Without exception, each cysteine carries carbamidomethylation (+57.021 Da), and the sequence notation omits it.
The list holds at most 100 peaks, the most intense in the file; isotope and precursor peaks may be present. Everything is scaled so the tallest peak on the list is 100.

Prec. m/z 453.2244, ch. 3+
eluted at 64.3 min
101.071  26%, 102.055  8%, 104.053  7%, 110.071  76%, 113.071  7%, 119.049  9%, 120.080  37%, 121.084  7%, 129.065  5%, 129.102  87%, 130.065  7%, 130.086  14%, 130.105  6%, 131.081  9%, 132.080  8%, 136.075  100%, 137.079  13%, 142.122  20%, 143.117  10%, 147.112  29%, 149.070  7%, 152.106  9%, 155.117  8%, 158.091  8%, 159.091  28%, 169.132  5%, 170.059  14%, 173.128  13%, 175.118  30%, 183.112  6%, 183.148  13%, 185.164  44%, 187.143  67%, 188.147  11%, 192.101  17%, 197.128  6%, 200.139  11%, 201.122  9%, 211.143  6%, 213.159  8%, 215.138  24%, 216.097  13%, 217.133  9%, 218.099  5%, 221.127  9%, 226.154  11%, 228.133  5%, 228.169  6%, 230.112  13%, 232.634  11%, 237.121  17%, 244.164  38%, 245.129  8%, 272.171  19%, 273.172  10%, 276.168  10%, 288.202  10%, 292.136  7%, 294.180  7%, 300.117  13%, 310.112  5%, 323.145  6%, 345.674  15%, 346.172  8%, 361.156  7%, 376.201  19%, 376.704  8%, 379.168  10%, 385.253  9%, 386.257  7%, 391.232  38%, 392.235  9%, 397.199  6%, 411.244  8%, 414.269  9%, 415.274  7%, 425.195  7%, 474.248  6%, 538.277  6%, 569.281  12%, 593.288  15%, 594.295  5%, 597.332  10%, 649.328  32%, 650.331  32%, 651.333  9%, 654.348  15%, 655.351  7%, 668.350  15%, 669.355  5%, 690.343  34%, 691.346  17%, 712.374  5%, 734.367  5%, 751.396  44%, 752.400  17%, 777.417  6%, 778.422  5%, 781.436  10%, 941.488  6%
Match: YTNIDPGWHVR
Chance of being right: 99%
Other candidates: none close
Precursor error: -4.5 ppm | Matched intensity: 28% | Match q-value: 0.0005 | Precursor neutral mass: 1356.651 Da
Peak labels: 136.08 = imm Y, 110.07 = imm H, 751.40 = y6, 175.12 = y1, 159.09 = imm W, 376.20 = y6++, 237.12 = a2, 752.40 = y6 13C, 654.35 = y5, 137.08 = imm Y 13C, 379.17 = b3, 597.33 = y4, 411.24 = y3, 376.70 = y6++ 13C, 158.09 = y1-NH3, 361.16 = b3-H2O, 655.35 = y5 13C, 425.20 = y7-NH3++, 538.28 = y9-H2O++, 734.37 = y6-NH3

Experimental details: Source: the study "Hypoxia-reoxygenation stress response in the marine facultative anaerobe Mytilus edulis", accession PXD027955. The sample derives from Mytilus edulis. Conditions of this sample: material: digestive gland mitochondria; extract: phosphoprotein enrichment; treatment: hypoxia-reoxygenation (10 min anoxia, 15 min reoxygenation). Enzymatic digestion was performed using trypsin. Analysis was carried out on Q Exactive.